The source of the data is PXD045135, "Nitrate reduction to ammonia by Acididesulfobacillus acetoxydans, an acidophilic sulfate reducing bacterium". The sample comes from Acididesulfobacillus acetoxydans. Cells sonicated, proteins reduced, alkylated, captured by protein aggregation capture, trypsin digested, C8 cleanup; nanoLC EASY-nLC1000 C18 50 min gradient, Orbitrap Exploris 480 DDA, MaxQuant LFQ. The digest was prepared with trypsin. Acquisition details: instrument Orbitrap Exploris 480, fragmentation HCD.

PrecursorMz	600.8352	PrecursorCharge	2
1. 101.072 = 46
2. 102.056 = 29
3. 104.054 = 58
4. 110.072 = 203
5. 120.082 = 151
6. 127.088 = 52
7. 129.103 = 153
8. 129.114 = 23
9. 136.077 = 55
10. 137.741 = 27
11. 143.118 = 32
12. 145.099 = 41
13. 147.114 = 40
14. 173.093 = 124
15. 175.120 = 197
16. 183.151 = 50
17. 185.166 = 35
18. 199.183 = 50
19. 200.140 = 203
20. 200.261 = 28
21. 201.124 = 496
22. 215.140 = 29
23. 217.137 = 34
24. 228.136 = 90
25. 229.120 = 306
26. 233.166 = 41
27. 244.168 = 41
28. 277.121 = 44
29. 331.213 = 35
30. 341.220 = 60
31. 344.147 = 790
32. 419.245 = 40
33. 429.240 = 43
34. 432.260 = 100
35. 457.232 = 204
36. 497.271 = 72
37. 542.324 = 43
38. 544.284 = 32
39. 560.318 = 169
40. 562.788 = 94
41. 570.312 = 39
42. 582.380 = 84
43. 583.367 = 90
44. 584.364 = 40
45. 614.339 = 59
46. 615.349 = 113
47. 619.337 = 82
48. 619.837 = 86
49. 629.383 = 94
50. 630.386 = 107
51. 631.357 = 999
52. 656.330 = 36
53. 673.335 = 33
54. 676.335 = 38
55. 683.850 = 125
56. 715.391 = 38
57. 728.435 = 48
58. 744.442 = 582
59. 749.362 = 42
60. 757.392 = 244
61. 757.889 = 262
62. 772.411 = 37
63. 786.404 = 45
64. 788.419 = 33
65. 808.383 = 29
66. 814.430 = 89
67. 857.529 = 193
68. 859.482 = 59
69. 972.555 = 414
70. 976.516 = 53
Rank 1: DLDLIAQTGVR (prob. 99%)
Mods: none | Elemental formula: C51H89N15O18 | Precursor mass error: +4.0 ppm | Cleavages seen: 8 of 10 | Taxon: Acididesulfobacillus acetoxydans
Assigned peaks: imm(Q) 101.072; imm(R) 129.114; y_1 175.120; a_2 201.124; b_2 229.120; y_3 331.213; b_3 344.147; a_4 429.240; y_4 432.260; b_4 457.232; a_5 542.324; y_5 560.318; b_5 570.312; y_6 631.357; y_7 744.442; y_8 857.529; y_9 972.555
Probably co-isolated: NILMIGPTGVGK (2+, m/z 600.35): y_1 147.114; b_2 228.136; b_3 341.220; y_7 615.349; y_8 728.435; y_9 859.482